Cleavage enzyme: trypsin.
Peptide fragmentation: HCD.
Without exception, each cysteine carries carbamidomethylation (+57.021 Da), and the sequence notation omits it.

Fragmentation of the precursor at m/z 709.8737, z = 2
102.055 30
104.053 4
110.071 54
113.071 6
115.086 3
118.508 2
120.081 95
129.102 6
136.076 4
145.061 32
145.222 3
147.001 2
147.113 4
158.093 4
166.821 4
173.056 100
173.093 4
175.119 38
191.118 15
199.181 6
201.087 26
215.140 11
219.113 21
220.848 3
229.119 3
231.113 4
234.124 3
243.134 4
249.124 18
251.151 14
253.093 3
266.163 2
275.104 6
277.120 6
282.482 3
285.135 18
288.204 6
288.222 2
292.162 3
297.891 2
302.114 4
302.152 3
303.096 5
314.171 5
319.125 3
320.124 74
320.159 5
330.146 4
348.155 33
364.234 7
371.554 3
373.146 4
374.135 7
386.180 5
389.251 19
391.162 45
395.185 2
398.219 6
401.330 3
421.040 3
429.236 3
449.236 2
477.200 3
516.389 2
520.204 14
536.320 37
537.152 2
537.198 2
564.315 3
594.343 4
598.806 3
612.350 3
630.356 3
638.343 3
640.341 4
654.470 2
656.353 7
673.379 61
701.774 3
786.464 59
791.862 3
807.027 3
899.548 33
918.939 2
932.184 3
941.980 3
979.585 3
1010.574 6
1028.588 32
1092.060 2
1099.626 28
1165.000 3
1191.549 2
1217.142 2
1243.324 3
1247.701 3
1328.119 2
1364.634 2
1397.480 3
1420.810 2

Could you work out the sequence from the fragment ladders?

The precursor at m/z 709.8737, charge 2+, has a neutral mass of 1417.733 Da.

Take water plus a proton (19.018) as the start and read the y series from the C-terminus:
y1 175.119: +156.101 = R
y2 288.204: +113.085 = L/I
y3 389.251: +101.047 = T
y4 536.320: +147.069 = F
y5 673.379: +137.059 = H
y6 786.464: +113.085 = L/I
y7 899.548: +113.084 = L/I
y8 1028.588: +129.040 = E
y9 1099.626: +71.038 = A
Taking the last y ion from MH+ leaves 319.11 = a gap, not read here

Take a proton (1.007) as the start and read the b series from the N-terminus:
b(n) 173.056: +172.049 = a gap consistent with D + G
b(n) 320.124: +147.068 = F
b(n) 391.162: +71.038 = A
b(n) 520.204: +129.042 = E

Sequence with mass gaps: [172.049 Da]FAELLHFTLR. Any L could be I.

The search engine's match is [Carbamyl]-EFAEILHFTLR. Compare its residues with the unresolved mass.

Gap 172.049 -> [Carbamyl]-E (172.048)
The whole peptide comes to 1417.735 Da, against 1417.733 measured.

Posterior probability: 99%
Marked peaks: {"102.055": "immonium E", "110.071": "immonium H", "120.081": "immonium F", "145.061": "a1", "158.093": "y1-NH3", "173.056": "b1", "173.093": "int(AE-CO)", "175.119": "y1", "191.118": "int(FA-CO)", "201.087": "int(AE)", "215.140": "int(TL)", "219.113": "int(FA)", "231.113": "int(FT-H2O)", "243.134": "int(EI)", "249.124": "int(FT)", "251.151": "int(LH)", "285.135": "int(HF)", "288.204": "y2", "302.114": "b2-H2O", "314.171": "int(AEI)", "320.124": "b2", "330.146": "int(FAE-H2O)", "348.155": "int(FAE)", "364.234": "int(ILH)", "386.180": "int(HFT)", "389.251": "y3", "391.162": "b3", "398.219": "int(LHF)", "520.204": "b4", "536.320": "y4", "656.353": "y5-NH3", "673.379": "y5", "786.464": "y6", "899.548": "y7", "1010.574": "y8-H2O", "1028.588": "y8", "1099.626": "y9"}